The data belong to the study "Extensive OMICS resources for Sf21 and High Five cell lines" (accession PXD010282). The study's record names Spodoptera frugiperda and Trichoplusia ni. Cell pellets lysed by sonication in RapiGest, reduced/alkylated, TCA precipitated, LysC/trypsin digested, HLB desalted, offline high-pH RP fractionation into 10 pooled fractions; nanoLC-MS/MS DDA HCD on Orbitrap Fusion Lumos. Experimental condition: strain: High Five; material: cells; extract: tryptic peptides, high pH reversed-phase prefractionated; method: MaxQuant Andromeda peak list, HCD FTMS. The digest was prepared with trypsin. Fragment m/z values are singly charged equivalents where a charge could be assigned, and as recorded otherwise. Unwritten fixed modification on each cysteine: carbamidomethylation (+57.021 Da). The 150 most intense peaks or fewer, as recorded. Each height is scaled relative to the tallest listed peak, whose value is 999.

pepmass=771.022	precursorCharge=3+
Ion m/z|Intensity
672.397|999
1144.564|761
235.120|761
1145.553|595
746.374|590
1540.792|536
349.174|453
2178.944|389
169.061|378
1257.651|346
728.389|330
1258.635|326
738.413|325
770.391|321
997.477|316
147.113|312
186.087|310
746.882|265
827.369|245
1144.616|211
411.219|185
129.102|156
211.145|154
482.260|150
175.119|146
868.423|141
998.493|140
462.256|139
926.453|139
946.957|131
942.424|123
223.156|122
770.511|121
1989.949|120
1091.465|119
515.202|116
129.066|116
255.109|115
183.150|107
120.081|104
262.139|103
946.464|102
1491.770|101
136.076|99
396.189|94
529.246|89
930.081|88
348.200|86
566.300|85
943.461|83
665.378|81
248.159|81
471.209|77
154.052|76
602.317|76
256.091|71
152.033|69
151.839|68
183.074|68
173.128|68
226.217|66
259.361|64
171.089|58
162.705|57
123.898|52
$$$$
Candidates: {"GQSM[+15.9949]GDLDPHIFAVSEEAYTK": "almost certain"}
PTMs: oxidation on M4 | Bond coverage: 12 of 20 | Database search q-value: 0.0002 | Measured neutral mass: 2310.044 Da | Residues whose order the peaks leave open: G1-Q2, S3-M4, G5-D8, P9-H10, S15-E17
Interpreted peaks: 120.081 immonium F, 129.102 y1-H2O, 136.076 immonium Y, 147.113 y1, 169.061 b2-NH3, 186.087 b2, 248.159 y2, 255.109 b3-H2O, 256.091 b3-NH3, 348.200 internal-PHI, 411.219 y3, 482.260 y4, 665.378 internal-PHIFAV, 746.374 y13^2, 746.882 y13^2+i, 827.369 y7, 926.453 y8, 942.424 b18-NH3^2, 946.464 y17^2, 997.477 y9, 1144.564 y10, 1257.651 y11, 1491.770 y13